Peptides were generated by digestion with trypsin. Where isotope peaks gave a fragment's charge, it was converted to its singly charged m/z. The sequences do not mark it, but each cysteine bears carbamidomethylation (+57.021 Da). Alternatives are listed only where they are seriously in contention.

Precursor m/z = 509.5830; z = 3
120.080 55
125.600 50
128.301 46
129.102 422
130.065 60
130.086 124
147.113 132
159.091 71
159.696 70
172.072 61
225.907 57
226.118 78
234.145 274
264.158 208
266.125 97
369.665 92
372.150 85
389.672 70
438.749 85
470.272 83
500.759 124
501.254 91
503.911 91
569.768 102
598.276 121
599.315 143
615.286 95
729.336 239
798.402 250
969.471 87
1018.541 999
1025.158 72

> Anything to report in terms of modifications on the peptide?
No.

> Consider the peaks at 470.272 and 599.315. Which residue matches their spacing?
Observed 129.043, residue mass 129.043, matched to glutamate (E).

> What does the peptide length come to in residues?
13 residues long.

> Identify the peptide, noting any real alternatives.
KNEWGNAQEHVSK - very high, 99%

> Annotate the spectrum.
| m/z | ion |
|---|---|
| 129.102 | y_1-H2O |
| 130.086 | y_1-NH3 |
| 147.113 | y_1 |
| 159.091 | imm. W |
| 226.118 | b_2-NH3 |
| 234.145 | y_2 |
| 470.272 | y_4 |
| 503.911 | parent-NH3+++ |
| 569.768 | y_10-NH3++ |
| 599.315 | y_5 |
| 615.286 | b_5 |
| 729.336 | b_6 |
| 798.402 | y_7 |
| 969.471 | y_9 |

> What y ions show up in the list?
y1, y2, y4, y5, y7 and y9.

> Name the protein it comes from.
Titin isoform X1 (LOC113495447, A0A7E5VNR1, Trichoplusia ni), residues 310 to 322.

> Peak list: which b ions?
b5 and b6.

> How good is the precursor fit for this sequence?
Compared with the calculated m/z (509.5831), the error amounts to -0.1 ppm.